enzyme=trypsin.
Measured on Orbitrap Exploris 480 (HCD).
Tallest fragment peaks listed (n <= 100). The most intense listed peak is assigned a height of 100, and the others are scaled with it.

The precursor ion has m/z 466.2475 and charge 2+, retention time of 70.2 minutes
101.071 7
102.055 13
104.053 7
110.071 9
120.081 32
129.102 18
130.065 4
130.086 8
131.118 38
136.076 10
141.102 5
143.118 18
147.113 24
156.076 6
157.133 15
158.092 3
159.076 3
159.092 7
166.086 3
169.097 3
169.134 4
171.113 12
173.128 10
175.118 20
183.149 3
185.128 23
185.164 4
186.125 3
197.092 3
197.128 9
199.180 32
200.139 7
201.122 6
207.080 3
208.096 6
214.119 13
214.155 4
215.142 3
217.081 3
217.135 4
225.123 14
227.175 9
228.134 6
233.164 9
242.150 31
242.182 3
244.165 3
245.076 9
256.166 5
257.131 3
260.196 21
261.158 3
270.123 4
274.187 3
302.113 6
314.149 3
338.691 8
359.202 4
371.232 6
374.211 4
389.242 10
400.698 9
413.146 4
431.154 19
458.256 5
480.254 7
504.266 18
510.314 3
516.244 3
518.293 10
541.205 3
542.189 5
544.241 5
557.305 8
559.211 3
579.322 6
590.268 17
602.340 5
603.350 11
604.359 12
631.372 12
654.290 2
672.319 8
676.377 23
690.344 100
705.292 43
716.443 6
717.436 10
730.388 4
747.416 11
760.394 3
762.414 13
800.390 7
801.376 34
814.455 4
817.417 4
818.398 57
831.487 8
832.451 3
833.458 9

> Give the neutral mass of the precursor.
930.480 Da, found by subtracting 1.00728 from the m/z and multiplying the difference by 2.

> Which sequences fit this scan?
IQWDEIK
Confidence: near certain, 99%
Runners-up: nothing close

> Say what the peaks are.
101.071: immonium Q, 102.055: immonium E, 129.102: y1-H2O, 130.086: y1-NH3, 147.113: y1, 159.092: immonium W, 214.155: a2, 225.123: b2-NH3, 242.150: b2, 260.196: y2, 371.232: y3-H2O, 389.242: y3, 400.698: y6-H2O^2+, 413.146: int(WDE-H2O), 431.154: int(WDE), 504.266: y4, 544.241: int(WDEI), 559.211: int(QWDE), 654.290: b5-H2O, 690.344: y5, 800.390: y6-H2O, 801.376: y6-NH3, 818.398: y6

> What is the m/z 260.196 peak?
The identity of the m/z 260.196 peak is y2: the last 2 residues (IK), charge 1+.

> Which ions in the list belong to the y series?
y1, y2, y3, y4, y5 and y6.

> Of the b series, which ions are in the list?
b2.